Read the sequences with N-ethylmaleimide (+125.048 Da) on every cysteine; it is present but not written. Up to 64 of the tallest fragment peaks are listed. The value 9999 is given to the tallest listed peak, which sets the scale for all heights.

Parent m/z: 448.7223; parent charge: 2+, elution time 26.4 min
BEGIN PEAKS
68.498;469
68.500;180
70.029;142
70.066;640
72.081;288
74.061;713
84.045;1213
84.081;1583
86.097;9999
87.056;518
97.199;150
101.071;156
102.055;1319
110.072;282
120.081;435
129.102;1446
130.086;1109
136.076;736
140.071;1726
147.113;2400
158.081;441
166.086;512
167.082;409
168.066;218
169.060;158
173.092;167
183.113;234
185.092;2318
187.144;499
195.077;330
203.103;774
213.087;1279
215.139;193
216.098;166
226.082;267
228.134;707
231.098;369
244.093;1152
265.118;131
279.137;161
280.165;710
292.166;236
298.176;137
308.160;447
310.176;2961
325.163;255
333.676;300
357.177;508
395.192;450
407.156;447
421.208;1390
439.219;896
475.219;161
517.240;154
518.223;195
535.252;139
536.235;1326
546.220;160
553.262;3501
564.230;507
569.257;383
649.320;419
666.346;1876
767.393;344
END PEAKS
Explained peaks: 74.061 immonium T; 84.045 immonium E-H2O; 84.081 immonium K-NH3; 86.097 immonium L/I; 87.056 immonium N; 102.055 a1+; 129.102 y1-H2O+; 130.086 y1-NH3+; 136.076 immonium Y; 147.113 y1+; 187.144 int TL-CO; 203.103 a2+; 213.087 b2-H2O+; 215.139 int TL; 216.098 int NE-CO; 226.082 int NE-H2O; 228.134 int LN; 231.098 b2+; 244.093 int NE; 292.166 y2-H2O+; 310.176 y2+; 325.163 y5-NH3++; 333.676 y5++; 357.177 int LNE; 407.156 int NEY; 421.208 y3-H2O+; 439.219 y3+; 535.252 y4-H2O+; 536.235 y4-NH3+; 553.262 y4+; 569.257 b5-H2O+; 649.320 y5-NH3+; 666.346 y5+; 767.393 y6+
Candidate: ETLNEYK (confidence 99%)
Modified residues: none | Chemical formula: C39H61N9O15 | Calculated mass: 895.4287 Da | Matched intensity: 77% | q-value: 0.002 | From protein: Myosin-4 (unc-54, P02566) | Protein positions: 1752-1758 | Protein's organism: Caenorhabditis elegans | Precursor neutral mass: 895.430 Da | Specificity: one end was not made by the enzyme

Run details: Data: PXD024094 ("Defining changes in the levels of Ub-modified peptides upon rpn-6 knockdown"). Species sampled: Caenorhabditis elegans. Sample conditions: material: whole worms; genotype: wild type; time: day 5 of adulthood; extract: diGly (K-ε-GG) peptide enrichment; treatment: vector RNAi (control). The proteins had been digested by trypsin. Instrument = Q Exactive HF; fragmentation = HCD.